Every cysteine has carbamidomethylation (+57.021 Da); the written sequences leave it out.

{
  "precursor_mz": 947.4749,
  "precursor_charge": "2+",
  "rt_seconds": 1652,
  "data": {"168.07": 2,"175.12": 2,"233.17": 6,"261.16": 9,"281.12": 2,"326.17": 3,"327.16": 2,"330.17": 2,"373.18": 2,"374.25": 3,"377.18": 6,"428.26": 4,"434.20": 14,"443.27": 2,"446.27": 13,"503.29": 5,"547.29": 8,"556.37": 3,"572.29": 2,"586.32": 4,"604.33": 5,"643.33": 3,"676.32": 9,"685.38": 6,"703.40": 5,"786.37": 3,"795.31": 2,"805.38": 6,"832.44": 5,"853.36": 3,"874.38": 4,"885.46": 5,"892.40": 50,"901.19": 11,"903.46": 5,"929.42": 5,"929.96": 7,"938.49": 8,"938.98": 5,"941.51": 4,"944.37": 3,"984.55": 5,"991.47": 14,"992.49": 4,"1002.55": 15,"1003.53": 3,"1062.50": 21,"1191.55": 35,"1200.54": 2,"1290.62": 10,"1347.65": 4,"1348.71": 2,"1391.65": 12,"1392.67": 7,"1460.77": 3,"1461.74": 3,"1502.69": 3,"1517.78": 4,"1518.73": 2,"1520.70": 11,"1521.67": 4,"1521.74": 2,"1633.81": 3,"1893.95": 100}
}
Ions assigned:
175.12 → y1+
233.17 → a2+
261.16 → b2+
330.17 → ETV internal
374.25 → b3+
377.18 → y3+
434.20 → y4+
503.29 → b4+
547.29 → y5+
586.32 → b5-H2O+
604.33 → b5+
676.32 → y6+
685.38 → b6-H2O+
703.40 → b6+
805.38 → y7+
832.44 → b7+
874.38 → y8-H2O+
885.46 → b8-H2O+
892.40 → y8+
938.98 → precursor-NH3++
984.55 → b9-H2O+
991.47 → y9+
1002.55 → b9+
1062.50 → y10+
1191.55 → y11+
1290.62 → y12+
1347.65 → b12+
1391.65 → y13+
1460.77 → b13+
1502.69 → y14-H2O+
1517.78 → b14+
1520.70 → y14+
1633.81 → y15+
1893.95 → precursor+
Rank 1: FLIETVEAVSEEIGSDR
Match confidence: near certain
PTMs: none | Monoisotopic mass: 1892.9367 Da | Backbone bonds with an ion: 14 of 16 | Measured neutral mass: 1892.935 Da | Stretches of unproven order: F1-L2, S15-D16

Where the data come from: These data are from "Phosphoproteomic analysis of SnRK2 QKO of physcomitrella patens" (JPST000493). Recorded for this sample: organism: Physcomitrella patens. Proteins were proteolysed with trypsin. The mass spectrometer used for acquisition was TripleTOF 5600.